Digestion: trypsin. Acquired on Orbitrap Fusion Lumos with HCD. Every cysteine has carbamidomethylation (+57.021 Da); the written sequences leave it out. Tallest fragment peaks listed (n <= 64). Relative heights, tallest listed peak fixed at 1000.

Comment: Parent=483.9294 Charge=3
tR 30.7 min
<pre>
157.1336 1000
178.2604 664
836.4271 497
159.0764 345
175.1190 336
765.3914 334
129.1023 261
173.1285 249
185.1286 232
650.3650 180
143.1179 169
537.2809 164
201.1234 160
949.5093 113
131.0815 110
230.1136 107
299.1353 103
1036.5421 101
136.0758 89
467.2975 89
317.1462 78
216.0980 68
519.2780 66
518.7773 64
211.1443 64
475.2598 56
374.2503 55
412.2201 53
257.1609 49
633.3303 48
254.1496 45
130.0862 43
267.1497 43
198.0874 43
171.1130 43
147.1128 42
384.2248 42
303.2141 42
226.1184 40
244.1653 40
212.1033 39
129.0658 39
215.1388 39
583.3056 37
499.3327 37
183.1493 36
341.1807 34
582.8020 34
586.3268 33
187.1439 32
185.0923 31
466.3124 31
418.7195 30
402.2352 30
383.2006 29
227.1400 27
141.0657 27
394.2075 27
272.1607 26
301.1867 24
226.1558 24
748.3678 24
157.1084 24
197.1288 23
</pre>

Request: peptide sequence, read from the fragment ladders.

Since the precursor at m/z 483.9294 has charge 3+, its neutral mass is 1448.766 Da.

Reading the y ions from the C-terminus, with water plus a proton (19.018) as the start:
y1 175.1190: +156.1012 = R
y2 303.2141: +128.0951 = K
y3 374.2503: +71.0362 = A
y4 537.2809: +163.0306 = M(+31.99)
y5 650.3650: +113.0841 = L/I
y6 765.3914: +115.0264 = D
y7 836.4271: +71.0357 = A
y8 949.5093: +113.0822 = L/I
y9 1036.5421: +87.0328 = S
The gap from the last y ion to the whole peptide (MH+) is 413.23, which corresponds to an unassigned stretch

So far the sequence reads [413.23 Da]SLADLM(diox)AKR, with masses in place of the unread parts. L is written for L/I.

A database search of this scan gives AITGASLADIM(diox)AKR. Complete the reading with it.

- AITGA: calculated 413.227, observed 413.23
Its calculated mass is 1448.766 Da, and the precursor gives 1448.766.

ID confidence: very likely, 90%
Fragment ions: 157.13 is a2, 836.43 is y7, 159.08 is internal-TG, 175.12 is y1, 765.39 is y6, 173.13 is internal-SL-CO, 185.13 is b2, 650.37 is y5, 537.28 is y4, 201.12 is internal-SL, 949.51 is y8, 131.08 is internal-TG-CO, 230.11 is internal-TGA, 1036.54 is y9, 317.15 is internal-TGAS, 216.10 is internal-GAS, 519.28 is y9²⁺ iso1, 518.78 is y9²⁺, 475.26 is y8²⁺, 374.25 is y3, 633.33 is y12²⁺, 254.15 is internal-ITG-H2O, 198.09 is internal-GAS-H2O, 303.21 is y2, 212.10 is internal-TGA-H2O, 129.07 is internal-GA, 215.14 is internal-IT, 583.31 is y11²⁺ iso1, 582.80 is y11²⁺, 187.14 is internal-IT-CO, 418.72 is y7²⁺, 383.20 is y6²⁺, 141.07 is internal-TG-H2O, 272.16 is internal-ITG, 748.37 is y6-NH3, 157.11 is y1-H2O, 197.13 is internal-IT-H2O